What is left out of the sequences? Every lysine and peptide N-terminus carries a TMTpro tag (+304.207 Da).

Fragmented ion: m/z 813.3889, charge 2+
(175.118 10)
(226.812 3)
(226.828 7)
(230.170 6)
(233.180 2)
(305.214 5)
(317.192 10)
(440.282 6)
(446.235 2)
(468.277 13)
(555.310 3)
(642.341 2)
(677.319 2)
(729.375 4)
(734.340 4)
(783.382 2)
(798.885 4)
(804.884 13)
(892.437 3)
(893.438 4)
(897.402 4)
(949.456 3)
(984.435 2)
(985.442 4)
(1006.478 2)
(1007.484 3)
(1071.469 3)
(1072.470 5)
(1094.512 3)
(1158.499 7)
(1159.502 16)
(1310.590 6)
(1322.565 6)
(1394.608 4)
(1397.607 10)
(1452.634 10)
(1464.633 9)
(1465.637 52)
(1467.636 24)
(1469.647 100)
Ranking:
#1 YSSSYGGSSEAAR - secure, 99%
Mods: only the fixed ones | Chemical formula: C62[13C]7H105N17[15N]2O26 | Precursor error: -1.3 ppm | Matched intensity: 24% | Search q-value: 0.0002 | Protein match: HTH cro/C1-type domain-containing protein (Bd1885, Q6MLW8) | Protein positions: 176-188 | Protein's organism: Bdellovibrio bacteriovorus
Fragment assignments: 175.118 y1; 317.192 y3; 446.235 y4; 677.319 y7; 734.340 y8; 897.402 y9; 984.435 y10; 1071.469 y11; 1158.499 y12; 468.277 b1; 555.310 b2; 642.341 b3; 729.375 b4; 892.437 b5; 949.456 b6; 1006.478 b7; 440.282 a1; 305.214 whole tag; 1007.484 b7 iso1

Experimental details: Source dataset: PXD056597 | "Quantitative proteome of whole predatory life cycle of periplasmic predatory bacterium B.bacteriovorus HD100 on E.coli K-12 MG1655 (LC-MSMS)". In terms of species, the sample is from Bdellovibrio bacteriovorus HD100. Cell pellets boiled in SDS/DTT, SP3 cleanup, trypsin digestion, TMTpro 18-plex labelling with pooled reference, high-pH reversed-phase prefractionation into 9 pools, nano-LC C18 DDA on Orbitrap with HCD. Recorded for this sample: strain: HD100 and K-12 MG1655; material: cell pellet; genotype: wild type; medium: Ca/HEPES buffer. enzyme=trypsin. Instrument: Orbitrap Fusion Lumos.